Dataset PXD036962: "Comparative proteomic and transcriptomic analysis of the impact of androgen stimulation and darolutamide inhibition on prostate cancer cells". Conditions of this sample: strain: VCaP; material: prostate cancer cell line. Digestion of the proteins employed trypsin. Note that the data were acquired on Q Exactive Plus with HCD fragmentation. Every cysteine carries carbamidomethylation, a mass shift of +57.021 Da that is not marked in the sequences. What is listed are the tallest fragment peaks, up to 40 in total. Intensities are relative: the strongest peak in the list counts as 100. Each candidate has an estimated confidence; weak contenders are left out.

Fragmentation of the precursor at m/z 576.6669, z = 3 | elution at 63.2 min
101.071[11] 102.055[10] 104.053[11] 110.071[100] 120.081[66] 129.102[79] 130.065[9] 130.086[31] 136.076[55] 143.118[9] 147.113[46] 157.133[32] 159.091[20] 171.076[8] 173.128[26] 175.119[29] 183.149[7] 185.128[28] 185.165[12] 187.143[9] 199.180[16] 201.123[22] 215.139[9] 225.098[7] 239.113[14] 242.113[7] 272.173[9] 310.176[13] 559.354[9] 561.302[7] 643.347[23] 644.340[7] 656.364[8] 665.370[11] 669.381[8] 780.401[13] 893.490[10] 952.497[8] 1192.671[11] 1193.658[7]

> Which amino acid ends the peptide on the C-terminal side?
Lysine, K.

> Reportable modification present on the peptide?
No.

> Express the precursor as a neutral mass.
Multiplying (m/z − 1.00728) by 3 gives a neutral mass of 1726.979 Da.

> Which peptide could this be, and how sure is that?
#1 LALTHSLVLHYGLYK, probability 0.99

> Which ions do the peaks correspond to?
110.071 -> imm. H, 129.102 -> y1-H2O+, 136.076 -> imm. Y, 147.113 -> y1+, 157.133 -> a2+, 130.086 -> y1-NH3+, 185.128 -> b2+, 173.128 -> internal SL-CO, 643.347 -> y5+, 201.123 -> internal SL, 239.113 -> internal TH, 780.401 -> y6+, 310.176 -> y2+, 1192.671 -> y10+, 665.370 -> y11++, 893.490 -> y7+, 215.139 -> internal LT, 187.143 -> internal LT-CO, 656.364 -> y11-H2O++, 225.098 -> internal HS

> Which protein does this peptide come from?
Histone deacetylase 3 (HDAC3, O15379), residues 29 to 43.

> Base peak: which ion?
m/z 110.071 is assigned as imm. H, that is, the immonium ion of histidine.

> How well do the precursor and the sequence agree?
The expected m/z is 576.6663, making the error +1.1 ppm.